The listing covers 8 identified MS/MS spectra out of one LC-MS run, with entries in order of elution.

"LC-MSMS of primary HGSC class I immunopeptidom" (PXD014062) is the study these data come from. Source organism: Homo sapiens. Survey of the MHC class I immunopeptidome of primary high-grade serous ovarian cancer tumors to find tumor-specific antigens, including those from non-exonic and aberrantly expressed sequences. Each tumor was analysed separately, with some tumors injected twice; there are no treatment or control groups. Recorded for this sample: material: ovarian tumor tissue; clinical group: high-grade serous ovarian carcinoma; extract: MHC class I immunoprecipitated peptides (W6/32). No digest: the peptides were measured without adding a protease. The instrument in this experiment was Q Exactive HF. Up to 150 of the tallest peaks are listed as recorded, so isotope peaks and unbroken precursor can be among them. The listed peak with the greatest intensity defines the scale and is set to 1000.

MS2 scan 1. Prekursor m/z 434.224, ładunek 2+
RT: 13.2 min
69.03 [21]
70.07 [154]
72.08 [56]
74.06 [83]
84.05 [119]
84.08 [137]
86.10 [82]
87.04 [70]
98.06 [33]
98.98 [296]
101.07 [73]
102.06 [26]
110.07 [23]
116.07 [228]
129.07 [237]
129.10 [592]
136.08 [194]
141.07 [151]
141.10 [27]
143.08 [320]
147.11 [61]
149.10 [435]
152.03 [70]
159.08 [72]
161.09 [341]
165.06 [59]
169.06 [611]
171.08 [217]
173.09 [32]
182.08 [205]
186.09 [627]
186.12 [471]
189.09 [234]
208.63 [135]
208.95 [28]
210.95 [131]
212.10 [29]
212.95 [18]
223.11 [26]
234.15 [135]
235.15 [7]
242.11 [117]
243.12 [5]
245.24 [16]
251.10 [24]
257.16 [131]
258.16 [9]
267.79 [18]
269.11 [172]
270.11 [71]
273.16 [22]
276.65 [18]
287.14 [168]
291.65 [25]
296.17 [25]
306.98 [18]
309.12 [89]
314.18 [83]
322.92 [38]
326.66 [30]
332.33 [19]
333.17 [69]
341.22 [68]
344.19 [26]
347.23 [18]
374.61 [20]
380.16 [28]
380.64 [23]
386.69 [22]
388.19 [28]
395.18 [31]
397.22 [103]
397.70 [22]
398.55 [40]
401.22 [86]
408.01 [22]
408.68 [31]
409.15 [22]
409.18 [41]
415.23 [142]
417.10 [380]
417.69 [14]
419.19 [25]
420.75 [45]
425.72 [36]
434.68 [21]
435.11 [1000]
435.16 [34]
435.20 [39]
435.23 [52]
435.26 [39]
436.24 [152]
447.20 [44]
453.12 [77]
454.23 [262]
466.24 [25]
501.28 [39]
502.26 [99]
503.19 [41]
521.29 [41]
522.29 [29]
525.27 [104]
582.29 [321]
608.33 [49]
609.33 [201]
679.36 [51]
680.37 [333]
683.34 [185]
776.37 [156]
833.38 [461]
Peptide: STASSSLSK
How sure: strong, 90%
Chemical formula: C34H62N10O16 | Calculated mass: 866.4345 Da | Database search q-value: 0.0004 | Measured neutral mass: 866.433 Da | Order taken from the database: S1-T2
Interpreted peaks: imm. T 74.06; imm. K-NH3 84.08; imm. L/I 86.10; y1-H2O 129.10; y1 147.11; a2 161.09; b2-H2O 171.08; b2 189.09; y4-H2O^2+ 208.63; y2 234.15; y2 13C 235.15; b3-H2O 242.11; b3-H2O 13C 243.12; y3 347.23; y5 521.29; y5 13C 522.29; y6 608.33; y7 679.36
Likely interfering peptide: GQTGAGKSY [z=2] - y1 182.08; b2 186.09; y2 269.11; b3 287.14; y4 454.23; y5 525.27; y6 582.29; y7 683.34

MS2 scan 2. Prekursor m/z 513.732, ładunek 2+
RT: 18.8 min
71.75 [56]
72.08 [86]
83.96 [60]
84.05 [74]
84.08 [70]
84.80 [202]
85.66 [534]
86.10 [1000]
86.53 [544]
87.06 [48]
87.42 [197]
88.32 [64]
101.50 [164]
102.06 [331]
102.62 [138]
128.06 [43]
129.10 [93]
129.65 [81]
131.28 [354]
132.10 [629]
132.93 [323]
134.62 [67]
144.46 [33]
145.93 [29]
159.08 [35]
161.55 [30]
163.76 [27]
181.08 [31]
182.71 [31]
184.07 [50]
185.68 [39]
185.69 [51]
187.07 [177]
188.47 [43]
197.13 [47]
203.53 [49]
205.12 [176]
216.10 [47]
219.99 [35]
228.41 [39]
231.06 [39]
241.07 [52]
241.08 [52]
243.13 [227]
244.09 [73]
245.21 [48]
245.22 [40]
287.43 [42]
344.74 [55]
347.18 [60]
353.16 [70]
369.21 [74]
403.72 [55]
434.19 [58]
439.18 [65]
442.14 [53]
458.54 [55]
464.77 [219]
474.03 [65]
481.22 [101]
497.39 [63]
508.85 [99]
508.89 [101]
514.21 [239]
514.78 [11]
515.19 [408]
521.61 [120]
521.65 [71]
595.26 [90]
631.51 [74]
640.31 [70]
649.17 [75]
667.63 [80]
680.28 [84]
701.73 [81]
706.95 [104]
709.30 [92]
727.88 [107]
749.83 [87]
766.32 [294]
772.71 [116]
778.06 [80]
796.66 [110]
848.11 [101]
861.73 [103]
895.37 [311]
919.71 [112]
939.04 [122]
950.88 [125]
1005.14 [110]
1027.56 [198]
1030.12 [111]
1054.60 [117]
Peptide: SQHQGGGGGEL
How sure: very strong, 99%
Chemical formula: C40H63N15O17 | Calculated mass: 1025.4526 Da | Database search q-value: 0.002 | Measured neutral mass: 1025.449 Da | Order taken from the database: S1-Q2
Interpreted peaks: imm. E-H2O 84.05; imm. L/I 86.10; imm. E 102.06; y1 132.10; b2 216.10; y2-H2O 243.13; GGE internal 244.09; b3 353.16; b10-H2O^2+ 439.18; b4 481.22; b6 595.26; b8 709.30; b9 766.32; b10 895.37

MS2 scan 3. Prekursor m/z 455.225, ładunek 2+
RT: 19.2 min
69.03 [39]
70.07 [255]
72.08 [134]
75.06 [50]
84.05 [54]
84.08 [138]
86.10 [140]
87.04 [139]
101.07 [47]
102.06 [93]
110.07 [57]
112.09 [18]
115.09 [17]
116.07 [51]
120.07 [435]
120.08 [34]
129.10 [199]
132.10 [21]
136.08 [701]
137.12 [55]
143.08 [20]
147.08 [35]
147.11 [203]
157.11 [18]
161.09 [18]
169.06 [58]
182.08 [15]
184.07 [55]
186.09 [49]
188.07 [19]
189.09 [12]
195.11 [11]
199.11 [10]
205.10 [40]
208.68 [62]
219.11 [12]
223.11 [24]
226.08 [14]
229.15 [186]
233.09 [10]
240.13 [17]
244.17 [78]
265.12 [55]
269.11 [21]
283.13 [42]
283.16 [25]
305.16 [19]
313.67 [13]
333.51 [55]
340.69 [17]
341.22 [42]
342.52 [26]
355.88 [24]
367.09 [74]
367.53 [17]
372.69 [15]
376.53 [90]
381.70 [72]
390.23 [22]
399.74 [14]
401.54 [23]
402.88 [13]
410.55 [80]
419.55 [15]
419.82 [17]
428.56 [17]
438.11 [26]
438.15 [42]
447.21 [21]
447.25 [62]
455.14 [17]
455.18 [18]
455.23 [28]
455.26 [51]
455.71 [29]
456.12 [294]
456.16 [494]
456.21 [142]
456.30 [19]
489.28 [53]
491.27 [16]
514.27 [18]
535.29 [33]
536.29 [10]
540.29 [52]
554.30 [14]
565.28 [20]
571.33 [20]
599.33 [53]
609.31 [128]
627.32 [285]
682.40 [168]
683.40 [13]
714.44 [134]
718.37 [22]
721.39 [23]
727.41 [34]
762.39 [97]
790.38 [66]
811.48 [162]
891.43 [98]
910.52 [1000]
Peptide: TPRGAGSYT
How sure: strong, 95%
Chemical formula: C38H60N12O14 | Calculated mass: 908.4352 Da | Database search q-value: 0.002 | Measured neutral mass: 908.435 Da | Order taken from the database: T1-P2, R3-G6
Interpreted peaks: imm. P 70.07; y1-H2O 102.06; imm. R-NH3 112.09; y1 120.07; imm. Y 136.08; GAG internal 186.09; b2 199.11; y2-H2O 265.12; y2 283.13; b7-H2O^2+ 305.16; parent^2+ 455.23; b6 540.29; a7 599.33; b7-H2O 609.31; b7 627.32; a8 762.39; b8 790.38

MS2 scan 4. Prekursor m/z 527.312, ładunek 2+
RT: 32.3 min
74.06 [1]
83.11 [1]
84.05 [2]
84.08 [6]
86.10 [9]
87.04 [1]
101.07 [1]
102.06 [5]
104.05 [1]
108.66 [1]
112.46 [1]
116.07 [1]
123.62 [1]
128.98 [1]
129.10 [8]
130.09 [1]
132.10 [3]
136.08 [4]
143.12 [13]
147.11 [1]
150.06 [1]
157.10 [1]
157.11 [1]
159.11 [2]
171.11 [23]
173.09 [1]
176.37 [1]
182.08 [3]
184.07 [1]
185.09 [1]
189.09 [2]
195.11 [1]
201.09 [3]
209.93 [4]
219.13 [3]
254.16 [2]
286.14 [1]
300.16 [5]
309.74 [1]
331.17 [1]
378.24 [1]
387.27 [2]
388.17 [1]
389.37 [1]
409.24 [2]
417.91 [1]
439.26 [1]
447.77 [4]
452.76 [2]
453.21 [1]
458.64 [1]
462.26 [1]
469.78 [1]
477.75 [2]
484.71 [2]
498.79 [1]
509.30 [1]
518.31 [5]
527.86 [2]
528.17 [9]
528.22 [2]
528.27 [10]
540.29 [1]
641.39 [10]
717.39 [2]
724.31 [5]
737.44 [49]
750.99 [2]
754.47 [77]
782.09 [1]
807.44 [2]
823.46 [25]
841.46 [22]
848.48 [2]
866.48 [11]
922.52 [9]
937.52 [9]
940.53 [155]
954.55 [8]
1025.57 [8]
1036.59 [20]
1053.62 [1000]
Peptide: VAEPNRRVL
How sure: strong, 90%
Chemical formula: C45H80N16O13 | Calculated mass: 1052.6091 Da | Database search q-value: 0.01 | Measured neutral mass: 1052.609 Da | Order taken from the database: P4-R6
Interpreted peaks: imm. E-H2O 84.05; imm. L/I 86.10; imm. E 102.06; y1 132.10; a2 143.12; b2 171.11; b3 300.16; y3 387.27; b8-H2O^2+ 452.76; parent-H2O^2+ 518.31; y6-NH3 737.44; y6 754.47; b7 823.46; y7-NH3 866.48; b8 922.52; y8-NH3 937.52; y8 954.55; parent 1053.62

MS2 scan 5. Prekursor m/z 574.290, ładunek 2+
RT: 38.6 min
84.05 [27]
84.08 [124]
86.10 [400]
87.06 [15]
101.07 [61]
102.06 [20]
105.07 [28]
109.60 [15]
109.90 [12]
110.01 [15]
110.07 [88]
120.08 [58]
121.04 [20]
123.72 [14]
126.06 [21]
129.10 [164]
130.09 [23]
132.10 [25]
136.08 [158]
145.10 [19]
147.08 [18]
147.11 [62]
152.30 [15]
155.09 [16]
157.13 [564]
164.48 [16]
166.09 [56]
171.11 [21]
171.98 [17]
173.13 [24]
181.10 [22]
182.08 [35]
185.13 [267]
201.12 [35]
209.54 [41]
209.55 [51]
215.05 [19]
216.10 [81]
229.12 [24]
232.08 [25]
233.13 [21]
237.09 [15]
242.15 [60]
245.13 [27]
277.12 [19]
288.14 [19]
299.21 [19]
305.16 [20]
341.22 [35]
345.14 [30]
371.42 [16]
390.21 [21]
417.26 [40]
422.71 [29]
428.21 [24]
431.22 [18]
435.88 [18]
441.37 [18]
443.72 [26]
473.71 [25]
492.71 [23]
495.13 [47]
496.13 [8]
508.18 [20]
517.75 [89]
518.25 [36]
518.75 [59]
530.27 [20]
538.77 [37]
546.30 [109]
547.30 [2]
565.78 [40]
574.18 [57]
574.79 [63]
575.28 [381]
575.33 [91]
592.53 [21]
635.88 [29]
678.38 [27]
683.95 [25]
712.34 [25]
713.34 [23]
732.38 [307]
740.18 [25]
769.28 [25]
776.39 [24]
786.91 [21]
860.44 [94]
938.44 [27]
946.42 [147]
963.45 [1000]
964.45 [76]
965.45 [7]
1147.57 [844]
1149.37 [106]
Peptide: AICQWERNK
How sure: very strong, 99%
Chemical formula: C49H78N16O14S | Calculated mass: 1146.5604 Da | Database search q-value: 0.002 | Measured neutral mass: 1146.565 Da | Order taken from the database: R7-N8
Interpreted peaks: imm. E-H2O 84.05; imm. K-NH3 84.08; imm. L/I 86.10; imm. N 87.06; imm. Q 101.07; imm. E 102.06; y1-H2O 129.10; y1-NH3 130.09; y1 147.11; a2 157.13; b2 185.13; CQ internal 232.08; b3 288.14; y3 417.26; y7-NH3^2+ 473.71; y8^2+ 538.77; y4 546.30; y4 13C 547.30; parent-NH3^2+ 565.78; y5 732.38; y6 860.44; y7-NH3 946.42; y7 963.45; y7 13C 964.45; y7 13C2 965.45; parent 1147.57

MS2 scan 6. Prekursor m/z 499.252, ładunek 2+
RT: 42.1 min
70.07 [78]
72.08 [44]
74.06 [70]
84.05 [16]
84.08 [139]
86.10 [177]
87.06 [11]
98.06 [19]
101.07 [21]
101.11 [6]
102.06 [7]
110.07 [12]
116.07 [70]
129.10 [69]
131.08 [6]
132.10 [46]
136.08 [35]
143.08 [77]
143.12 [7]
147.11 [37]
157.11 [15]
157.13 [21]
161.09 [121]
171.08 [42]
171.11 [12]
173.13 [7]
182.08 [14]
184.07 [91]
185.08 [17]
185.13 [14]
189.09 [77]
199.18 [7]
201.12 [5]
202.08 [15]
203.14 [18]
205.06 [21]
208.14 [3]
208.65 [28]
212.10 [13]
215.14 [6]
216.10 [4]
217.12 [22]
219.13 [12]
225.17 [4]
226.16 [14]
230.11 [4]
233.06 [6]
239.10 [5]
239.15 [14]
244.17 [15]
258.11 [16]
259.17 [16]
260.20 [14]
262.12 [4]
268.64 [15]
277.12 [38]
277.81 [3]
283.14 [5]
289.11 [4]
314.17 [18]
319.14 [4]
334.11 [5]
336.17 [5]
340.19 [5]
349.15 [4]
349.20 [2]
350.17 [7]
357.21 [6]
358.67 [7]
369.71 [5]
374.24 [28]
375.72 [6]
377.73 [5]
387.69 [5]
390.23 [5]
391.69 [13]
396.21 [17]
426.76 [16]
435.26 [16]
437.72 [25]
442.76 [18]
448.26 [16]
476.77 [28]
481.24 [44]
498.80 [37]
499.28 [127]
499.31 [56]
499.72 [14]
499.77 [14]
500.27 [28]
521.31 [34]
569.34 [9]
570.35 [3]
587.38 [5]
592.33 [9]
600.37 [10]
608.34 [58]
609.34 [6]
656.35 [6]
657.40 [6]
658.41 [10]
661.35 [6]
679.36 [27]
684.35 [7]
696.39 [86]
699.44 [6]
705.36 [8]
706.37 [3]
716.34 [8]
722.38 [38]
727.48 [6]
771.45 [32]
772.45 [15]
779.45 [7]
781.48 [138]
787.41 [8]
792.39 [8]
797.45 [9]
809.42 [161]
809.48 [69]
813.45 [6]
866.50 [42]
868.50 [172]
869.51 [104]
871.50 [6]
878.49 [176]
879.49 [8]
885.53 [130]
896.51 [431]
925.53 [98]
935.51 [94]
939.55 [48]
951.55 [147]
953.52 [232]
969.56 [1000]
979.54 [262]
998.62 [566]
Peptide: STSNSFNLK
How sure: strong, 90%
Chemical formula: C42H68N12O16 | Calculated mass: 996.4876 Da | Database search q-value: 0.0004 | Measured neutral mass: 996.489 Da | Order taken from the database: S1-T2
Interpreted peaks: imm. T 74.06; imm. K-NH3 84.08; imm. L/I 86.10; imm. N 87.06; imm. K 101.11; y1-H2O 129.10; y1 147.11; a2 161.09; b2-H2O 171.08; b2 189.09; b3-H2O 258.11; y2 260.20; y3-NH3 357.21; y3 374.24; y7-H2O^2+ 396.21; y4 521.31; y5 608.34; y5 13C 609.34; y6-NH3 705.36; y6-NH3 13C 706.37; y6 722.38; y7-NH3 792.39; y7 809.42

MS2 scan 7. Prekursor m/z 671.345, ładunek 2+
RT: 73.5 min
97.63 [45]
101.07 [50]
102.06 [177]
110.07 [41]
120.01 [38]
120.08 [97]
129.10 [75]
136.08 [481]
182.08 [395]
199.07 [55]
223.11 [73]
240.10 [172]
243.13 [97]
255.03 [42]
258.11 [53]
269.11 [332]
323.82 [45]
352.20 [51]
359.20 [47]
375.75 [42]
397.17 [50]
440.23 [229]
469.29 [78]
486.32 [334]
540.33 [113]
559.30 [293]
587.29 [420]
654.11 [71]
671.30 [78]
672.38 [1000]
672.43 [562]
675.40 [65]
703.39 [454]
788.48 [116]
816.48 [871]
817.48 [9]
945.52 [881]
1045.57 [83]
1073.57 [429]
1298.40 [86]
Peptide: RQALAYLEQSY
How sure: very strong, 99%
Chemical formula: C60H92N16O19 | Calculated mass: 1340.6725 Da | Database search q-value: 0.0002 | Measured neutral mass: 1340.675 Da | Order taken from the database: R1-L4
Interpreted peaks: imm. Q 101.07; imm. E 102.06; imm. Y 136.08; y1 182.08; EQ-H2O internal 240.10; LE internal 243.13; EQ internal 258.11; y2 269.11; b6^2+ 352.20; y3 397.17; b4 469.29; b5 540.33; a6 675.40; b6 703.39; a7 788.48; b7 816.48; b7 13C 817.48; b8 945.52; a9 1045.57; b9 1073.57

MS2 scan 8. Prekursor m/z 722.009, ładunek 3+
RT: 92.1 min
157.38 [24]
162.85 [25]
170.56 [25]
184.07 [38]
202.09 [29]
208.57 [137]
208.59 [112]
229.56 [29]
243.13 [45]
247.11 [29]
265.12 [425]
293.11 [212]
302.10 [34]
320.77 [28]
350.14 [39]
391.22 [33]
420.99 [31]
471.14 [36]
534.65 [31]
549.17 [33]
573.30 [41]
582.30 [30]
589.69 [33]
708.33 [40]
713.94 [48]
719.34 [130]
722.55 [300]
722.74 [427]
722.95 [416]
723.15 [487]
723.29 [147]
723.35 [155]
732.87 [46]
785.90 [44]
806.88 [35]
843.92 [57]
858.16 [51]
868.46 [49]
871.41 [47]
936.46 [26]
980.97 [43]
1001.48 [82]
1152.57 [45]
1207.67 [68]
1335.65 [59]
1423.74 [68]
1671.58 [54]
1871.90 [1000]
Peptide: YEGEDFSETLTRAKFEEL
How sure: strong, 90%
Chemical formula: C96H142N22O35 | Calculated mass: 2163.0008 Da | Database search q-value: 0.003 | Measured neutral mass: 2163.005 Da | Order taken from the database: Y1-E2, E4-D5, S7-E8, T9-L18
Interpreted peaks: y2-H2O 243.13; a2 265.12; b2 293.11; GED internal 302.10; b3 350.14; y13^2+ 785.90; y16^2+ 936.46; y10 1207.67; y12 1423.74; y16 1871.90